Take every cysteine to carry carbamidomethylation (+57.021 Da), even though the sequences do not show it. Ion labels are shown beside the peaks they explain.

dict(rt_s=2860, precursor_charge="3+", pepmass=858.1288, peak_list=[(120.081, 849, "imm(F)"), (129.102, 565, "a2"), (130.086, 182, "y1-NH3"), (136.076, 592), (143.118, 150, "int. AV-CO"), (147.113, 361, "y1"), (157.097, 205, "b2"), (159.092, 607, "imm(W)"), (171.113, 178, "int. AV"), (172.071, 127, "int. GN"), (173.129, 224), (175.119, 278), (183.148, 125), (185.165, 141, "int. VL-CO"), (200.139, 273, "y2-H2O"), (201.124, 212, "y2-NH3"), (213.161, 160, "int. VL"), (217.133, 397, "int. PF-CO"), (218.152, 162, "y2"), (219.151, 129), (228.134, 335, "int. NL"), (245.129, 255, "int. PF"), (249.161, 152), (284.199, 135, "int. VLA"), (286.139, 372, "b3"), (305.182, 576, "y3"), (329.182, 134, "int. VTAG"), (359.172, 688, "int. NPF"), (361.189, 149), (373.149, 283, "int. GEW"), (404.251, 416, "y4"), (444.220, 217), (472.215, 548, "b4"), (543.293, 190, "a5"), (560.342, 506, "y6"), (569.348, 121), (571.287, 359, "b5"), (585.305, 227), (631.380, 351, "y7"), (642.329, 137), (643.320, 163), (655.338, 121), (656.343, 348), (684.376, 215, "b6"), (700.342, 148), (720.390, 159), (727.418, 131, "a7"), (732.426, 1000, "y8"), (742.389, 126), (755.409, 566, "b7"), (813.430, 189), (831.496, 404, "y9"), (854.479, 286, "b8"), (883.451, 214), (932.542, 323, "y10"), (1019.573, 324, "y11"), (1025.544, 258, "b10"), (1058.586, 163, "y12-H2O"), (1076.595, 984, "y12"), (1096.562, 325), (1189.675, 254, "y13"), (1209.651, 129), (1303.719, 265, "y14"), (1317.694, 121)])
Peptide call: VGEWVLAVGNPFNLGSTVTAGVVSAK (very strong)
PTMs: none; Formula: C117H186N30O35; Calculated monoisotopic mass: 2571.3697 Da; Precursor neutral mass: 2571.365 Da

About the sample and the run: The digesting enzyme was trypsin. The instrument in this experiment was Q Exactive HF; ions were fragmented by HCD.